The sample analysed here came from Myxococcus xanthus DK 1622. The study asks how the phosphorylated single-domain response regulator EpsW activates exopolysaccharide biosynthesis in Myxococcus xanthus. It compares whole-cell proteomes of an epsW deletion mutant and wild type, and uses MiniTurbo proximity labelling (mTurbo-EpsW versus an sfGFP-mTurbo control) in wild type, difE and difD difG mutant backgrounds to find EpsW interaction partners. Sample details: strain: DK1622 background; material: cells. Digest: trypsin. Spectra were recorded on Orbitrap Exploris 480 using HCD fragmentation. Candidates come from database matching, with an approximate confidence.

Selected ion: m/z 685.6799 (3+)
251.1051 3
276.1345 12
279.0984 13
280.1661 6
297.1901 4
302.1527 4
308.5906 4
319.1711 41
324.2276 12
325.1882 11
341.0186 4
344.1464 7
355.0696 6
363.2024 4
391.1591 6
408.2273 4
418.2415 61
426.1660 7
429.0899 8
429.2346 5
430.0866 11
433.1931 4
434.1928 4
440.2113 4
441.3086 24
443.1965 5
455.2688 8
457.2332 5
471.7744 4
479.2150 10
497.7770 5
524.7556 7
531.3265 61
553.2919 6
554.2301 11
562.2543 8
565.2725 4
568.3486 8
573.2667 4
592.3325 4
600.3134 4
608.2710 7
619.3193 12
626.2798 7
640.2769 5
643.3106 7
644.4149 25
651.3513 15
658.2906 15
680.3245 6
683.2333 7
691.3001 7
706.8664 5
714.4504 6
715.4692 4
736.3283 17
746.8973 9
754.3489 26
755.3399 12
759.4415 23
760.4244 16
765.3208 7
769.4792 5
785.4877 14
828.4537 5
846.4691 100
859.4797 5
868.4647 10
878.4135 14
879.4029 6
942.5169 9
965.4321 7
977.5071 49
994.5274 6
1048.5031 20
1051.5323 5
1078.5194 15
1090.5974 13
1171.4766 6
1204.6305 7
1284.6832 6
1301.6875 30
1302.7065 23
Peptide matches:
1. TVYDFQPNLMSDLLVSGR | very strong, 99%
Molecular formula: C91H143N23O29S | Theoretical neutral mass: 2054.0143 Da | Cleavages seen: 12 of 17 | From protein: Immunity MXAN-0049 protein domain-containing protein (MXAN_0046, Q1DG94) | Protein positions: 74-91 | Organism: Myxococcus xanthus | Measured neutral mass: 2054.018 Da | Residues the ladder does not order: T1-D4, S16-R18
Peak assignments:
y8	846.4691
y4	418.2415
y5	531.3265
y9	977.5071
y3	319.1711
y12	1301.6875
b6	754.3489
y6	644.4149
y7	759.4415
b6-18	736.3283
int PNLMSD	658.2906
y12^2	651.3513
b9	1078.5194
int YD	279.0984
y10	1090.5974
int FQ	276.1345
int PNL	325.1882
b4	479.2150
int YDF	426.1660
b5-18	608.2710
b8	965.4321
y11	1204.6305
b5	626.2798
int DFQ	391.1591
y12-17	1284.6832
int SDLL	429.2346
y8-18	828.4537
y13-17^2	706.8664
int YD-28	251.1051